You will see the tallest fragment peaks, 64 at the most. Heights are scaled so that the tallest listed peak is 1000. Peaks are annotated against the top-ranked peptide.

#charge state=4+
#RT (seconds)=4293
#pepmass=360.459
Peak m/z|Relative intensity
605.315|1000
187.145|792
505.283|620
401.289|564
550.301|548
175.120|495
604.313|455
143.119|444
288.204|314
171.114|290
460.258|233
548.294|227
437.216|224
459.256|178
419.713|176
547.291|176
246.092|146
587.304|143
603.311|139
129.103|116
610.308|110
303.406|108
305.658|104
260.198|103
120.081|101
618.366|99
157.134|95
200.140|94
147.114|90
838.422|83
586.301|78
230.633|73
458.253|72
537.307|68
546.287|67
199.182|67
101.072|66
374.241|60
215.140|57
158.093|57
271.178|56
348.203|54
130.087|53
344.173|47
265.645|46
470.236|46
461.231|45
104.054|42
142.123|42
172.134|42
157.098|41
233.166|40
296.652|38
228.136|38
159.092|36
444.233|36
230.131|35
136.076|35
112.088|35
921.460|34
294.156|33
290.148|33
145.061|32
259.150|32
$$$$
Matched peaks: 112.088: immonium R-NH3, 158.093: y1-NH3, 175.120: y1, 271.178: y2-NH3, 288.204: y2, 296.652: b5-H2O 2+, 305.658: b5 2+, 401.289: y3, 419.713: b7 2+, 461.231: b8-H2O 2+, 470.236: b8 2+, 610.308: b5, 838.422: b7, 921.460: b8-H2O
Shortlist:
- TRHTNIDTVIIR (99%)
Modifications: none
Molecular formula: C61H107N21O19
Monoisotopic mass: 1437.8052 Da
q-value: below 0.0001
Protein: Isocitric dehydrogenase subunit beta (Idh3b, Q9VD58)
Position in protein: 142-153
Order taken from the database: T1-N5, I6-D7

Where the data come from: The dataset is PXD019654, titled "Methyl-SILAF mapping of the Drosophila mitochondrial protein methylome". The sample originates from Drosophila melanogaster. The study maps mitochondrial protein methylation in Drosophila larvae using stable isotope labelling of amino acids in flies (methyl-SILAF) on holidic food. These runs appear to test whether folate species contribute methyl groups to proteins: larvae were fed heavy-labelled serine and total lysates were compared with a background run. Larvae grown on holidic food with light or isotope-labelled serine; total larval proteins reduced, alkylated, trypsin-digested, desalted on C18; LC-MS/MS on Q Exactive HF. Proteins were subjected to digestion with trypsin. Fragmentation technique: HCD.